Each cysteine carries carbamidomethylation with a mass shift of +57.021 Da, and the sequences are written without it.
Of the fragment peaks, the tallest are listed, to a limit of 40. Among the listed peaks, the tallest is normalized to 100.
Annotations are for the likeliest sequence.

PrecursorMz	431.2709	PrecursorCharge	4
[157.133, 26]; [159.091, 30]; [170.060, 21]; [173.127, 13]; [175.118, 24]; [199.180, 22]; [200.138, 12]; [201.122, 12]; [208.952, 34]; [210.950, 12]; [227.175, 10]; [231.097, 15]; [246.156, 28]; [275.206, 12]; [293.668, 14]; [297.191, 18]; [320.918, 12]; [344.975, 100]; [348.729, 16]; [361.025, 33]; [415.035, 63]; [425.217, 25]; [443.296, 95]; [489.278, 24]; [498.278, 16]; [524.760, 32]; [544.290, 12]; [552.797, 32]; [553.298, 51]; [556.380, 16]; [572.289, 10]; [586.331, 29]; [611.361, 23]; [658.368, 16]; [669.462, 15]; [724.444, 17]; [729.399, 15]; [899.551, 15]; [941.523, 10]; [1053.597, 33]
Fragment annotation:
mz,ion
275.206,y2 +KK
443.296,y4 +PA
556.380,y5 +L
669.462,y6 +I
899.551,y8 +TE
227.175,b2 +IL
611.361,b5 +NRN
724.444,b6 +I
1053.597,b9 +VTE
199.180,a2
297.191,internal-PAK
498.278,internal-LNRN
Matches:
* ILNRNIVTEILPAKK | 0.50
* LLNRNIVTEILPAKK | 0.50
I/L variants: identical fragment masses.
Neutral mass: 1721.054 Da

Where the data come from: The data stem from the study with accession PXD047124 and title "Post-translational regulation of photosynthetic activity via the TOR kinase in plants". Sample species: Nicotiana benthamiana. Conditions of this sample: material: leaf; treatment: vehicle (DMSO). Digest: trypsin. Tandem mass spectra were obtained on Q Exactive by means of HCD fragmentation.